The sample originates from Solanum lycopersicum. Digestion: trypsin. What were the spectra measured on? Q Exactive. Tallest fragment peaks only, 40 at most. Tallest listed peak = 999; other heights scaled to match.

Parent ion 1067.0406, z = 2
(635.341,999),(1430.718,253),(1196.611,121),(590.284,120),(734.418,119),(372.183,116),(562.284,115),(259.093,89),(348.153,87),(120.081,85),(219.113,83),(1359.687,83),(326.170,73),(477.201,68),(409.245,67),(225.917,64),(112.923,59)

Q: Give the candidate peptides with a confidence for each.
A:
1. FAEELIAYSDIFVPEVYK [99%]

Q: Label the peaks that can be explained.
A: 409.25 is y3; 635.34 is y5; 734.42 is y6; 1196.61 is y10; 1359.69 is y11; 1430.72 is y12; 219.11 is b2; 348.15 is b3; 477.20 is b4; 590.28 is b5; 562.28 is a5; 259.09 is int(EE); 326.17 is int(VPE); 120.08 is imm. F

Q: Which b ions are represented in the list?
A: b2, b3, b4 and b5.

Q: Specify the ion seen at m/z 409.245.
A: The ion at m/z 409.245 is y3, corresponding to the last 3 residues (VYK), charge 1+.

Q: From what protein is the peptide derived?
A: glutathione transferase (A0A3Q7HVQ8), residues 118 to 135.